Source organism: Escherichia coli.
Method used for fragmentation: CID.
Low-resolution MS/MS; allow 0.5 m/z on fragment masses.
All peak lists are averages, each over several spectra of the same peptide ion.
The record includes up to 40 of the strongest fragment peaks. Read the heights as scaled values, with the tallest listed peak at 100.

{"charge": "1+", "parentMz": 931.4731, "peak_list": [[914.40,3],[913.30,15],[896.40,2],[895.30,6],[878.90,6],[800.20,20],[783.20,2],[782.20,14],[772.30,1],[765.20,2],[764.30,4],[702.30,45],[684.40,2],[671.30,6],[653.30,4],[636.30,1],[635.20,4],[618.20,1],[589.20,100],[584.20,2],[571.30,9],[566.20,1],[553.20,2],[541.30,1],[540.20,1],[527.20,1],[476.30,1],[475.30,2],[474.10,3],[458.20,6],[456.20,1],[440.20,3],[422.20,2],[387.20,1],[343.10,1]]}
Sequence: TQLPSGSEL (0.99)
Peak identities: y6 = 589.20 | y7 = 702.30 | b8 = 800.20 | parent-18 = 913.30 | b8-18 = 782.20 | y6-18 = 571.30 | b7 = 671.30 | b7-18 = 653.30 | b4 = 440.20 | b8-18 M+1 = 783.20 | b6 = 584.20